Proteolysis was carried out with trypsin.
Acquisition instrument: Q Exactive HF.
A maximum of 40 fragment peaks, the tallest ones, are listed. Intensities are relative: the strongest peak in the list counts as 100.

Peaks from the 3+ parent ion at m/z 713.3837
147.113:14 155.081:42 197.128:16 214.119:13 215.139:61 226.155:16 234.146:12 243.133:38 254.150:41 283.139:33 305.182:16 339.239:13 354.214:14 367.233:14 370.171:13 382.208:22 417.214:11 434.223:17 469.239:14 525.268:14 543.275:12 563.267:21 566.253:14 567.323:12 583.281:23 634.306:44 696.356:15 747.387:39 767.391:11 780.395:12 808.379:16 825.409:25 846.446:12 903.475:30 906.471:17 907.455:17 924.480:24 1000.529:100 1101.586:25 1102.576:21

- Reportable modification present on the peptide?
  No.

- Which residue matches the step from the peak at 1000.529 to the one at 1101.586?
  Peak-to-peak difference 101.057; matches threonine (T), residue mass 101.048.

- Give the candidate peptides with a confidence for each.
  ELVNSPANVLTPGVLAEEASK
Estimated probability: 0.99
Other candidates: none close

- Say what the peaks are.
  147.113 -> y1, 155.081 -> PG internal, 214.119 -> VN internal, 215.139 -> a2, 234.146 -> y2, 243.133 -> b2, 254.150 -> PGV internal, 283.139 -> PAN internal, 305.182 -> y3, 367.233 -> PGVL internal, 370.171 -> NSPA internal, 382.208 -> PANV internal, 434.223 -> y4, 525.268 -> b5-H2O, 543.275 -> b5, 563.267 -> y5, 634.306 -> y6, 747.387 -> y7, 808.379 -> b8-NH3, 825.409 -> b8, 846.446 -> y8, 903.475 -> y9, 906.471 -> b9-H2O, 907.455 -> b9-NH3, 924.480 -> b9, 1000.529 -> y10, 1101.586 -> y11

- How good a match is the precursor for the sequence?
  The calculated m/z comes out at 713.3828, for an error of +1.2 ppm.

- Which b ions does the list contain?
  b2, b5, b8 and b9.

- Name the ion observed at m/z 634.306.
  m/z 634.306 is labelled y6, which refers to the last 6 residues (AEEASK), charge 1+.